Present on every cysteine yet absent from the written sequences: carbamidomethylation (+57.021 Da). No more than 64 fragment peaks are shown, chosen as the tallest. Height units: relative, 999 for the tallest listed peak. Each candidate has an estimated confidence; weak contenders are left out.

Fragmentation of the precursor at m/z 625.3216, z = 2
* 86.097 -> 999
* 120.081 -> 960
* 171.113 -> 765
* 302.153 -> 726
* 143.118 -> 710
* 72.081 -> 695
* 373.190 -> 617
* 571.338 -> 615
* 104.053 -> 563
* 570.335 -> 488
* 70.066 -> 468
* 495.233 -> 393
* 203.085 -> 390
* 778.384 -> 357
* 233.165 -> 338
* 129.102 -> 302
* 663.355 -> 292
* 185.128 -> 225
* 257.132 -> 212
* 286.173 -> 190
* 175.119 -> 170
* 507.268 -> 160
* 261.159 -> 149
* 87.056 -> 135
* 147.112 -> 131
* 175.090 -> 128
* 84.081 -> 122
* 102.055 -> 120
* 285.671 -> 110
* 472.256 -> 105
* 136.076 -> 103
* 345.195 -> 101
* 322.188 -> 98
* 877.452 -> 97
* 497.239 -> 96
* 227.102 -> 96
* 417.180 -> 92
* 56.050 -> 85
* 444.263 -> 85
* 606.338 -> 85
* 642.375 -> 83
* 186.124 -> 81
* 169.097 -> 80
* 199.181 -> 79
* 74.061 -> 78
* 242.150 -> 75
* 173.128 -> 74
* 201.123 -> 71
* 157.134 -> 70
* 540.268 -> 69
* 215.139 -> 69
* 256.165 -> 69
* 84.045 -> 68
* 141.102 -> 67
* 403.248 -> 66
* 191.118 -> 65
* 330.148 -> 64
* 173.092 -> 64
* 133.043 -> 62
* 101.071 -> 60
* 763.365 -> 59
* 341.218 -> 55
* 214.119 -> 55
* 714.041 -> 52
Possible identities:
#1 AVMAVDGVNAFR (0.99)
PTMs: none | Precursor error: +0.1 ppm | Share of listed intensity explained: 53% | Protein: DNA-directed RNA polymerase subunit (CNAG_02166, J9VSQ4) | Location: 1328-1339 | Order not shown by the fragments: A1-V2, N9-A10
Identified fragments: V immonium 72.081; N immonium 87.056; M immonium 104.053; F immonium 120.081; a(2) 143.118; b(2) 171.113; MA-CO internal 175.090; y(1) 175.119; VN-CO internal 186.124; MA internal 203.085; VN internal 214.119; b(3) 302.153; y(2) 322.188; a(4) 345.195; b(4) 373.190; MAVD internal 417.180; a(5) 444.263; b(5) 472.256; y(4) 507.268; y(10)++ 540.268; y(5) 606.338; y(6) 663.355; y(7) 778.384; y(8) 877.452

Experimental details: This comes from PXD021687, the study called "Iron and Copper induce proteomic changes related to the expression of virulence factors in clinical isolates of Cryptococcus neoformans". Source organism: Cryptococcus neoformans VNI. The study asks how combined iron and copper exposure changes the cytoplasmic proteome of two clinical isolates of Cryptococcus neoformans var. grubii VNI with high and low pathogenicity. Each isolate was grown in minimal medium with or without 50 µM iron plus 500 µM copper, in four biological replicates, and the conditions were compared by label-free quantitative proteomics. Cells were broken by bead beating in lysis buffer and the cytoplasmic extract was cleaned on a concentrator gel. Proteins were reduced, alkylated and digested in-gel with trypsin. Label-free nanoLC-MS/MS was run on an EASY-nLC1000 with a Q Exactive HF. Conditions of this sample: strain: clinical isolate 2807 (VNI); material: cytoplasmic protein extract of yeast cells; medium: minimal medium. The digest was prepared with trypsin. The experiment used Q Exactive HF as its mass spectrometer.